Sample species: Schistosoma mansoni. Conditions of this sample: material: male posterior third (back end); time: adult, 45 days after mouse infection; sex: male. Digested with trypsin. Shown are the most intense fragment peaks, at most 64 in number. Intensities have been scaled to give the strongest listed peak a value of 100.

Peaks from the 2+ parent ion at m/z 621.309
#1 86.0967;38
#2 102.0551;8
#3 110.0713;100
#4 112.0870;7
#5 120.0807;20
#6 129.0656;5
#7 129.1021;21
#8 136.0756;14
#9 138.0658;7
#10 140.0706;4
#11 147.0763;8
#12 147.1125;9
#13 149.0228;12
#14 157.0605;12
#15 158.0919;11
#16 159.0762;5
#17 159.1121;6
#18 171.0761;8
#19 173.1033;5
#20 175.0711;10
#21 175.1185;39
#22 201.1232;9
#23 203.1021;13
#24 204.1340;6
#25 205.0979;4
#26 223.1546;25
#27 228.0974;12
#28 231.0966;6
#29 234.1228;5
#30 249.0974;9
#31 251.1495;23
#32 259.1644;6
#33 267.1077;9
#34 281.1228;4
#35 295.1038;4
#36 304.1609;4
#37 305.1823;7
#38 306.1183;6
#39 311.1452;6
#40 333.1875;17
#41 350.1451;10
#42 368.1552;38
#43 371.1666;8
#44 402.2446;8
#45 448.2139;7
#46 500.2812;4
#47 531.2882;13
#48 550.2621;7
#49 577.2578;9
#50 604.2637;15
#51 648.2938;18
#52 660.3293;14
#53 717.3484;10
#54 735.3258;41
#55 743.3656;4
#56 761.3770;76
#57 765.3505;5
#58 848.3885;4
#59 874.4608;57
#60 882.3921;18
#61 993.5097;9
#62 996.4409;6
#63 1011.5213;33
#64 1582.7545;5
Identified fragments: 175.12 is y1+; 402.24 is y3+; 531.29 is y4+; 660.33 is y5+; 761.38 is y6+; 874.46 is y7+; 1011.52 is y8+; 231.10 is b2+; 368.16 is b3+; 158.09 is y1-NH3+; 743.37 is y6-H2O+; 993.51 is y8-H2O+; 350.15 is b3-H2O+; 203.10 is a2+; 223.15 is internal HL-CO; 249.10 is internal EH-H2O; 251.15 is internal HL; 267.11 is internal EH; 86.10 is immonium L/I; 102.06 is immonium E; 110.07 is immonium H; 112.09 is immonium R-NH3
Peptide call: TEHLTEENLR
Assignment confidence: very strong
Chemical formula: C51H84N16O20
Share of listed intensity explained: 58%
From protein: ANK_REP_REGION domain-containing protein (A0A3Q0KJ74)
Residues: 302-311
Precursor neutral mass: 1240.603 Da
Likely interfering peptide: SSANFSAEDASR/2 at m/z 621.27, with 175.07 is b2+; 333.19 is y3+; 448.21 is y4+; 577.26 is y5+; 648.29 is y6+; 735.33 is y7+; 882.39 is y8+; 996.44 is y9+